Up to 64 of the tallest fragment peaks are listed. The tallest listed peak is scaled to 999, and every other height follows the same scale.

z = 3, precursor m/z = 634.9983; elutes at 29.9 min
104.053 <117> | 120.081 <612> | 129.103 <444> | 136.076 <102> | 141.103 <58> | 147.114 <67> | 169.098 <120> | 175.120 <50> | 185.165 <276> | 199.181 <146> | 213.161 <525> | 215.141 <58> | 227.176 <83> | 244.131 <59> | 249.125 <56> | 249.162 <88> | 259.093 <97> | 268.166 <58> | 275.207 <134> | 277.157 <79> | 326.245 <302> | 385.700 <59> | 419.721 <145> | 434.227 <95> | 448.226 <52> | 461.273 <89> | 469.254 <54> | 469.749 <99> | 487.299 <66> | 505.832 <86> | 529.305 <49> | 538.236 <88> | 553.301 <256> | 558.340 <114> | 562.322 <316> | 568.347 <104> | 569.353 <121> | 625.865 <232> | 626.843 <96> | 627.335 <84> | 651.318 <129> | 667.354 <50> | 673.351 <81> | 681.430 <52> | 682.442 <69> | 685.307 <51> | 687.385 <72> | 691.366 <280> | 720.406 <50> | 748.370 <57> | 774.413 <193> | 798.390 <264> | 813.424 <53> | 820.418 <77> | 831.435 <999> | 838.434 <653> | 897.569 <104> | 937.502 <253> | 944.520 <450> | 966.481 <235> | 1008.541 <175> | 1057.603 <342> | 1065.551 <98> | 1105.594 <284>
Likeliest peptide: MDKYIFPAVFETGEKK
Estimated probability: 99%
Chemical formula: C89H135N19O25S
Calculated monoisotopic mass: 1901.9597 Da
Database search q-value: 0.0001
From protein: Predicted nuclease of the RNAse H fold, HicB family (SAMN02745219_03308, A0A1M6M2X9)
Neutral mass: 1901.973 Da
Marked peaks: 104.053 is immonium M, 120.081 is immonium F, 129.103 is y1-H2O, 136.076 is immonium Y, 141.103 is int. PA-CO, 147.114 is y1, 169.098 is int. PA, 244.131 is int. DK, 249.162 is int. YI-CO, 268.166 is int. PAV, 275.207 is y2, 277.157 is int. YI, 419.721 is y7++, 448.226 is b7++, 461.273 is y4, 469.254 is y8++, 538.236 is b4, 553.301 is y10++, 562.322 is y5, 651.318 is b5, 673.351 is y6-H2O, 691.366 is y6, 798.390 is b6, 820.418 is y7-H2O, 838.434 is y7, 937.502 is y8, 966.481 is b8, 1008.541 is y9, 1065.551 is b9, 1105.594 is y10
Likely also present: LVLLGSEAAAVAR (2+), giving 175.120 is y1, 213.161 is b2, 326.245 is b3, 487.299 is y5, 558.340 is y6, 687.385 is y7, 774.413 is y8, 831.435 is y9, 944.520 is y10, 1057.603 is y11

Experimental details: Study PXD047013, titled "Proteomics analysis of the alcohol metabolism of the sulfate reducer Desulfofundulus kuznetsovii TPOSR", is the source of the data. The material is from Desulfofundulus sp. TPOSR. Conditions of this sample: strain: TPOSR (DSM 110707); genome: GCF_011393055.1; material: cells; treatment: lactate (20 mM) as electron donor; time: mid-exponential phase. Digestion: trypsin. How were the spectra acquired? On Orbitrap Exploris 480, using HCD.